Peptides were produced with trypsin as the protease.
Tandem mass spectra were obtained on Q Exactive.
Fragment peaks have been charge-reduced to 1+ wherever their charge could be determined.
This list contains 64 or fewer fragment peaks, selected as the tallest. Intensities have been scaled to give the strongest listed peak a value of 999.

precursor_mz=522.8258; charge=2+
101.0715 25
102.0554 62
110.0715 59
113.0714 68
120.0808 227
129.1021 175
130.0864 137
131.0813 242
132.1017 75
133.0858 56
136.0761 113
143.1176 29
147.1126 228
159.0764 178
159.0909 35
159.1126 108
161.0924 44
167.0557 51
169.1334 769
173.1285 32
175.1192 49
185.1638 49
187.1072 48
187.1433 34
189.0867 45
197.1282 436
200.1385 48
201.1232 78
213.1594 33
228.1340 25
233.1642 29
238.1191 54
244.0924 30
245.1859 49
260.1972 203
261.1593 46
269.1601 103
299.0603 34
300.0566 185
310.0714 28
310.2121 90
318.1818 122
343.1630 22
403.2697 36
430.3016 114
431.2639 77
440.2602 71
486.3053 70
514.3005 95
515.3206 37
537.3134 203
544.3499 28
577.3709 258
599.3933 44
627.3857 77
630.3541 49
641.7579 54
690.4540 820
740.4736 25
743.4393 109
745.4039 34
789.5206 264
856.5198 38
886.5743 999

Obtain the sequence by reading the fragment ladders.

Precursor m/z 522.8258 at 2+ works out to 1043.637 Da neutral mass.

The y ladder begins at 19.018 (water plus a proton) and is read from the C-terminus:
y1 147.1126: +128.0948 = K
y2 260.1972: +113.0846 = L/I
y4 430.3016: +170.1044 = possibly A + V, or G + L/I (order not shown)
y5 577.3709: +147.0693 = F
y6 690.4540: +113.0831 = L/I
y7 789.5206: +99.0666 = V
y8 886.5743: +97.0537 = P
MH+ exceeds the last y ion by 158.07, corresponding to possibly A + S, or G + T (order not shown)

These steps get as far as [gap 158.07]PVLF[gap 170.1044]LK, leaving the gaps open. Leu and Ile weigh the same, so both are written L.

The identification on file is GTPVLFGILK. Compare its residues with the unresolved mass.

158.07 = GT (calculated 158.069)
170.1044 = GI (calculated 170.106)
Peptide mass: 1043.638 Da (calculated).

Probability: 0.99
Explained peaks: {"120.0808": "imm. F", "129.1021": "y1-H2O", "130.0864": "y1-NH3", "131.0813": "a2", "147.1126": "y1", "159.0764": "b2", "169.1334": "internal PV-CO", "185.1638": "internal VL-CO", "197.1282": "internal PV", "213.1594": "internal VL", "228.1340": "a3", "233.1642": "internal LF-CO", "238.1191": "b3-H2O", "260.1972": "y2", "261.1593": "internal LF", "310.2121": "internal PVL", "318.1818": "internal LFG", "430.3016": "y4", "431.2639": "internal LFGI", "514.3005": "internal PVLFG", "577.3709": "y5", "627.3857": "internal PVLFGI", "690.4540": "y6", "789.5206": "y7", "886.5743": "y8"}